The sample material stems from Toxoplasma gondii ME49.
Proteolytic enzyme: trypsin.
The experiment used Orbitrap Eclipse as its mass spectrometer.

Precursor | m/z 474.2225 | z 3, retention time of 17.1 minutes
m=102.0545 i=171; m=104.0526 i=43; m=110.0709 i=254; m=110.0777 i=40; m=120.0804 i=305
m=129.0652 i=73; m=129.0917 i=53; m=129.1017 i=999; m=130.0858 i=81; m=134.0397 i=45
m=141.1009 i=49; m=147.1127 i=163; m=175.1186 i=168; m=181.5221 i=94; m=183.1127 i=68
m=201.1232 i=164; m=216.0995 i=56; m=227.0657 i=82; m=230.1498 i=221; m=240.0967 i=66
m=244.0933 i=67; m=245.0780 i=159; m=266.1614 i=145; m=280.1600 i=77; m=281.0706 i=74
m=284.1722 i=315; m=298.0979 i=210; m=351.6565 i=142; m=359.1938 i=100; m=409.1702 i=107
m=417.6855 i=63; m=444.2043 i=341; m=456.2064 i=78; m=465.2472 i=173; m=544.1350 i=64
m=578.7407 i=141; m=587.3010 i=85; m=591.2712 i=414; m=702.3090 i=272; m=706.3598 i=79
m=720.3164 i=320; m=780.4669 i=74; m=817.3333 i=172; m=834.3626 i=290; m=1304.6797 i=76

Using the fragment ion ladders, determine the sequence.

The neutral mass of the precursor (m/z 474.2225, 3+) is 1419.646 Da.

With water plus a proton (19.018) as the starting point, the y ladder from the C-terminus reads:
y1 147.1127: +128.0949 = K
y2 284.1722: +137.0595 = H
y3 444.2043: +160.0321 = C(+57.02)
y4 591.2712: +147.0669 = F
y5 720.3164: +129.0452 = E
y6 834.3626: +114.0462 = N
Step from the final y ion to the whole peptide (MH+): 586.29 = residues left unassigned

Starting from a proton (1.007), the b series reads from the N-terminus:
b2 230.1498: +229.1425 = a gap that may be K + T (this step gives no order)
b3 359.1938: +129.0440 = E
b5 587.3010: +228.1072 = a gap that may be D + L/I, or E + V, or M + P (this step gives no order)

Result: [gap 229.1425]E[gap 228.1072]NEFC(cam)HK, incomplete where a mass is shown.

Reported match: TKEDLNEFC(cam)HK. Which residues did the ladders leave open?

229.1425 Da is TK, whose residues add up to 229.143.
228.1072 Da is DL, whose residues add up to 228.111.
Calculated mass 1419.645 Da; observed 1419.646 Da.

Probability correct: 99%
Ion assignments: 102.05 is immonium E, 110.07 is immonium H, 120.08 is immonium F, 129.10 is y1-18, 130.09 is y1-17, 147.11 is y1, 216.10 is internal-NE-28, 227.07 is internal-ED-18, 230.15 is b2, 244.09 is internal-NE, 245.08 is internal-ED, 266.16 is y2-18, 284.17 is y2, 298.10 is internal-C(cam)H, 351.66 is y5-18^2+, 359.19 is b3, 409.17 is y6-17^2+, 417.69 is y6^2+, 444.20 is y3, 456.21 is b4-18, 587.30 is b5, 591.27 is y4, 702.31 is y5-18, 720.32 is y5, 817.33 is y6-17, 834.36 is y6